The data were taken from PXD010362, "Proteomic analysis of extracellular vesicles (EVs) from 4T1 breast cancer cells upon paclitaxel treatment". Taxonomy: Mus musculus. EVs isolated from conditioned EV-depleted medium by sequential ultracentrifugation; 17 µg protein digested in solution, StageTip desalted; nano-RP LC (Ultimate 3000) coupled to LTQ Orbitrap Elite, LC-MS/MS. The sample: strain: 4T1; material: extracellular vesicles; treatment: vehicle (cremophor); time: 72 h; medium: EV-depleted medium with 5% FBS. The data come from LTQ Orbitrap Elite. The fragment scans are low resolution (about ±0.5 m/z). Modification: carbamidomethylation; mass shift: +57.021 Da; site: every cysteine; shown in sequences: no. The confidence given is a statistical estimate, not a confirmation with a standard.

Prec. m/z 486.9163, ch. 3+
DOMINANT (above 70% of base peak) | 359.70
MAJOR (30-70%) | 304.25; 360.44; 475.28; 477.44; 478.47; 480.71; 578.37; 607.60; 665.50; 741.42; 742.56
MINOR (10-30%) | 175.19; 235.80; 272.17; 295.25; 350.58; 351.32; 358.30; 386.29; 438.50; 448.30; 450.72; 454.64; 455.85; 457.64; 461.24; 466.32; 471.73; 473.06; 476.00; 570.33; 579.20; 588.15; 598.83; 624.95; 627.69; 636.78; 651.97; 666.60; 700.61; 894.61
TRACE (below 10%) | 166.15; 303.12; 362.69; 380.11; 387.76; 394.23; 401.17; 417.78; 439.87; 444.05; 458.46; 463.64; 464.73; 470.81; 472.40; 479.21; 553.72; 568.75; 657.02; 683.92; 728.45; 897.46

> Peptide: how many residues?
12 residues in total.

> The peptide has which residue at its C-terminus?
R = arginine.

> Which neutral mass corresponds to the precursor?
It is 1457.727 Da, since (m/z − 1.00728) × 3 gives that value.

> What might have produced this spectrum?
[Acetyl]-YAIS[Phospho]MARKIGAR
Match probability: 0.90

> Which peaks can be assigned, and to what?
175.19 y1; 303.12 y3; 380.11 b6²⁺; 386.29 y7²⁺ or b9³⁺; 454.64 precursor-H3PO4³⁺; 578.37 y11-H3PO4²⁺ or b9²⁺; 607.60 b10²⁺; 627.69 y11²⁺; 700.61 y6